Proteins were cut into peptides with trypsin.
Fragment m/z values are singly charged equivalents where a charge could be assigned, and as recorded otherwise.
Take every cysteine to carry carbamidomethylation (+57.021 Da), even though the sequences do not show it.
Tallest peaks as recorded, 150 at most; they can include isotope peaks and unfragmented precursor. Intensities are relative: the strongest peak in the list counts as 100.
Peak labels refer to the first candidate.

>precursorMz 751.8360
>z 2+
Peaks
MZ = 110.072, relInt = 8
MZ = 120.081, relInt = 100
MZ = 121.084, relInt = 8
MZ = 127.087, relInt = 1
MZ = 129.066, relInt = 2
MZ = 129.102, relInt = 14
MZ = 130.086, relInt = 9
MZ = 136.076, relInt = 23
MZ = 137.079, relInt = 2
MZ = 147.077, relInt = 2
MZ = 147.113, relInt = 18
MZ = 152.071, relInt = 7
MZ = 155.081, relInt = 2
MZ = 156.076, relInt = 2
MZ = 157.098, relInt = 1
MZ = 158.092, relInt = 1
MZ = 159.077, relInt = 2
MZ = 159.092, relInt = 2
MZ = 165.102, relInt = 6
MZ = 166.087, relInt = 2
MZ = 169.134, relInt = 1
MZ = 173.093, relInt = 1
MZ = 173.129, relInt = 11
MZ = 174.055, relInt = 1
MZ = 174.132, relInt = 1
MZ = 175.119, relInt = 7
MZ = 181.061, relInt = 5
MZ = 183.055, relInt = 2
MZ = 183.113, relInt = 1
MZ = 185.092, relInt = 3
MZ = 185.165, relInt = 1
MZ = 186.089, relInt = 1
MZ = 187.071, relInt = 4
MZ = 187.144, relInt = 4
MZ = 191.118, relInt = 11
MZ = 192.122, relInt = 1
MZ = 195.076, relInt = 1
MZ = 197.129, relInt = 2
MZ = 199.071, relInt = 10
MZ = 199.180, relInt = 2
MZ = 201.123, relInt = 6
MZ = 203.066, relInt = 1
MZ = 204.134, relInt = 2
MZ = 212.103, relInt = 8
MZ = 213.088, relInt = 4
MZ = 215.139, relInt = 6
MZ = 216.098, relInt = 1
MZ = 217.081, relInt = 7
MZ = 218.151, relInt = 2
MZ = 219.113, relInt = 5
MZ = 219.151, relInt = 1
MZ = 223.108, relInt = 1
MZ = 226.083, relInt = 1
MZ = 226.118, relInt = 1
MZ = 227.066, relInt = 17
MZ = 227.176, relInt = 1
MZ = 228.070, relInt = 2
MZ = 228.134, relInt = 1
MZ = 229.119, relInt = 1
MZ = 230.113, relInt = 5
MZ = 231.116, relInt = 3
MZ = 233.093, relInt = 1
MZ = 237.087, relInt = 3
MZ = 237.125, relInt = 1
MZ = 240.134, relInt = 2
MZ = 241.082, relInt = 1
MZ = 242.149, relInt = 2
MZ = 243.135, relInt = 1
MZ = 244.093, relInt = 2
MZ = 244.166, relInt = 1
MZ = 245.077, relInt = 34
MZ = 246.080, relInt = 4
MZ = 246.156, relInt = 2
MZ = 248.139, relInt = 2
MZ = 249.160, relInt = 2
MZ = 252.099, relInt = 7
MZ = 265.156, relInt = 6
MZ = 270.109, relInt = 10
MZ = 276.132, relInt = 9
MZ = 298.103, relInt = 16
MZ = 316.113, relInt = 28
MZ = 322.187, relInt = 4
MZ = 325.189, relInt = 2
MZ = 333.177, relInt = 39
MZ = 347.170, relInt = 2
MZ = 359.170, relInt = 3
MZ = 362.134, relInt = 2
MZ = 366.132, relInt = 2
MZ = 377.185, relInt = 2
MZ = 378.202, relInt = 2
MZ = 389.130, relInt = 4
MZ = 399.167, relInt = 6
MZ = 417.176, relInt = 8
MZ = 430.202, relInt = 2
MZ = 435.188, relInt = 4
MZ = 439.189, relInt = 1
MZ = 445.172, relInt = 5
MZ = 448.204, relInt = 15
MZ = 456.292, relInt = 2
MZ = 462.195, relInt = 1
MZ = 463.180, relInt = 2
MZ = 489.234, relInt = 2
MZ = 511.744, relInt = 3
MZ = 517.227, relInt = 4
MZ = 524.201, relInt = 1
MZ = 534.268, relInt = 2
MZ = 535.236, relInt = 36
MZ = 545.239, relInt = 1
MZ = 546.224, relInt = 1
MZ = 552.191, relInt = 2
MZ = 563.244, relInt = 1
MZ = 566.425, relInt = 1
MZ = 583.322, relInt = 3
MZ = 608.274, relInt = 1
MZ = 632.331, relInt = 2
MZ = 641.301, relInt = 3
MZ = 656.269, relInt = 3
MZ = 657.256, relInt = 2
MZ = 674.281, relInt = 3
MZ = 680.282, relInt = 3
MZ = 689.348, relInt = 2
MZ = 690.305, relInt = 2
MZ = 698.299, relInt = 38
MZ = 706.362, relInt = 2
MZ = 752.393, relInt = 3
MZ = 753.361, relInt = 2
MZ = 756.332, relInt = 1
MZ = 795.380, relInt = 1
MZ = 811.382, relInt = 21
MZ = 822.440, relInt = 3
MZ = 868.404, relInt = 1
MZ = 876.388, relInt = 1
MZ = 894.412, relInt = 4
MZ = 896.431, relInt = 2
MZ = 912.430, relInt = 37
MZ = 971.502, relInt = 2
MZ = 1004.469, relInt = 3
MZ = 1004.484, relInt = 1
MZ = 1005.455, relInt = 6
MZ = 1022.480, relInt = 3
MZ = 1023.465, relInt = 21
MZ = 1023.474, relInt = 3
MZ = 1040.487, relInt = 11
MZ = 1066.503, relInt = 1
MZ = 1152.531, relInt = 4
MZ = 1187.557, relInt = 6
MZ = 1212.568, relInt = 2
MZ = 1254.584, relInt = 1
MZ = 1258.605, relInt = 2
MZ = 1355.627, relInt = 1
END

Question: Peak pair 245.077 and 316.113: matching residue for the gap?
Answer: Measured gap 71.036 versus residue mass 71.037: a match to alanine (A).

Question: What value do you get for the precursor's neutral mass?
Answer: By the relation M = (m/z − 1.00728) × 2, M is 1501.657 Da.

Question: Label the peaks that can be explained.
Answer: y1+ +K at 147.11, y3+ +GE at 333.18, y4+ +D at 448.20, y5+ +S at 535.24, y6+ +Y at 698.30, y7+ +L at 811.38, y8+ +T at 912.43, y9+ +Q at 1040.49, y10+ +F at 1187.56, y11+ +A at 1258.61, b2+ +ED at 245.08, b3+ +A at 316.11, b4+ +F at 463.18, y1-H2O+ at 129.10, y1-NH3+ at 130.09, y5-H2O+ at 517.23, y6-H2O+ at 680.28, y8-H2O+ at 894.41, y9-H2O+ at 1022.48, y9-NH3+ at 1023.47, y9-H2O++ at 511.74, b2-H2O+ at 227.07, b3-H2O+ at 298.10, b4-H2O+ at 445.17, b6-H2O+ at 674.28, a2+ at 217.08, a4+ at 435.19, int(DA-CO) at 159.08, int(DA) at 187.07, int(TL-CO) at 187.14, int(AF-CO) at 191.12, int(TL-H2O) at 197.13, int(SD) at 203.07, int(QT-H2O) at 212.10, int(TL) at 215.14, int(AF) at 219.11, int(QT) at 230.11, int(FQ-CO) at 248.14, int(FQ) at 276.13, int(AFQ) at 347.17, int(FQT-H2O) at 359.17, int(YSD) at 366.13, int(FQT) at 377.19, int(TLY) at 378.20, int(SDGE) at 389.13, int(DAFQ) at 462.20, immonium F at 120.08, immonium Y at 136.08, immonium F isotope at 121.08, immonium Y isotope at 137.08, int(AF-CO) isotope at 192.12, b2-H2O+ isotope at 228.07, b2+ isotope at 246.08

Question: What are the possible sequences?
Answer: EDAFQTLYSDGEK, 99%

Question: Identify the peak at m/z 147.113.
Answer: Peak at m/z 147.113, assigned y1+: the last residue (K), charge 1+.